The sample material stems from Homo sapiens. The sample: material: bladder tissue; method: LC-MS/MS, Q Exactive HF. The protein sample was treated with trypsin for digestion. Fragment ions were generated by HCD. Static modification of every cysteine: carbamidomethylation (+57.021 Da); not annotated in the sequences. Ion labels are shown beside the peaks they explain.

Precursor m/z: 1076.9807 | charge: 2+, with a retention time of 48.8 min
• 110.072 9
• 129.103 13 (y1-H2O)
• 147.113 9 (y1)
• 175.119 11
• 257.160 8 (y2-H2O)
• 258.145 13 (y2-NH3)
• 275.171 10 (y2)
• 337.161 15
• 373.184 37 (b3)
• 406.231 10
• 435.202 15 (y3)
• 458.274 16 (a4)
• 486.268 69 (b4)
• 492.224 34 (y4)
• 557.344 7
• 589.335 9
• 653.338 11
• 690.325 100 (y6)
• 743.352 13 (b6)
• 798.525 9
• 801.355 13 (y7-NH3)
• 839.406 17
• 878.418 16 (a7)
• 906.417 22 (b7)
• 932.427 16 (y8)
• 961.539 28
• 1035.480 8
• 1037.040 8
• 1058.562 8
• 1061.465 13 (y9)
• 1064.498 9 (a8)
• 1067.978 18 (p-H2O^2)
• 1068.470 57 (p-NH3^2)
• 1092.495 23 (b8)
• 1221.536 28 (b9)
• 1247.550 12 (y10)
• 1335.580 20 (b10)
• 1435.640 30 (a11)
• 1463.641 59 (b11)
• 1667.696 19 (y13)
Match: RSEIPCYWENQPTGCQK
Probability: 99%
Chemical formula: C91H137N27O30S2; Calculated mass: 2151.9466 Da; Mass error: +0.1 ppm; Explained intensity: 82%; Bond coverage: 12 of 16